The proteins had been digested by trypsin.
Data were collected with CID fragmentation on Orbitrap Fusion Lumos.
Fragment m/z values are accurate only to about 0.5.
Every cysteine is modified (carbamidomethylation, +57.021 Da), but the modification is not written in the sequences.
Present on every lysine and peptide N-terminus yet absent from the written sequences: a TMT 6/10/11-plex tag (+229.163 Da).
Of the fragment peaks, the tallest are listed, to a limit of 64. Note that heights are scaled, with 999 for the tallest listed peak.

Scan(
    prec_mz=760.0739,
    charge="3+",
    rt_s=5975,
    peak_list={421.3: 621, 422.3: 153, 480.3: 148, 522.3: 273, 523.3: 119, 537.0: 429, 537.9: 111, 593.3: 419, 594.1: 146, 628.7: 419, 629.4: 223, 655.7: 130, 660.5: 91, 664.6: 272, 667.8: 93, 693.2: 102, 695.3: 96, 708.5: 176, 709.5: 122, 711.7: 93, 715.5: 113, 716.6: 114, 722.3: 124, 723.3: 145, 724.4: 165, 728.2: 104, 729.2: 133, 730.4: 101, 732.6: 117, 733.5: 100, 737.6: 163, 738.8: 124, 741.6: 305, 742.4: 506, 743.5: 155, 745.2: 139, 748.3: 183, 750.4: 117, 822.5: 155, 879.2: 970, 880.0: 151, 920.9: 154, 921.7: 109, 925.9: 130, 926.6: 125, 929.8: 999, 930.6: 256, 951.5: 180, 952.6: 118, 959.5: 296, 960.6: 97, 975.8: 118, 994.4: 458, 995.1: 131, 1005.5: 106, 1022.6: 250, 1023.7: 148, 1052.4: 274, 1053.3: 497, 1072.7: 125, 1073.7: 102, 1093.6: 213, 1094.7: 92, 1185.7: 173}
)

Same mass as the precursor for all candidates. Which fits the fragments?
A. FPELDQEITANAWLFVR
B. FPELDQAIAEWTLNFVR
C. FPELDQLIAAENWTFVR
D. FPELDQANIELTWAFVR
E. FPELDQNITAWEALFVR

Choice C (FPELDQLIAAENWTFVR). Matched b and y ions stand at 6 for A, 6 for B, 13 for C, 6 for D and 8 for E.

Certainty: 99%
Annotation: {"421.3": "y3", "522.3": "y4", "708.5": "y5", "822.5": "y6", "951.5": "y7", "1022.6": "y8", "1093.6": "y9", "660.5": "y11^2+", "724.4": "y12^2+", "959.5": "b6", "1072.7": "b7", "537.0": "b7^2+", "1185.7": "b8", "593.3": "b8^2+", "628.7": "b9^2+", "664.6": "b10^2+", "729.2": "b11^2+", "879.2": "b13^2+", "929.8": "b14^2+", "994.4": "b15-H2O^2+", "422.3": "y3 M+1", "523.3": "y4 M+1", "952.6": "y7 M+1", "960.6": "b6 M+1", "1023.7": "y8 M+1", "1073.7": "b7 M+1", "1094.7": "y9 M+1"}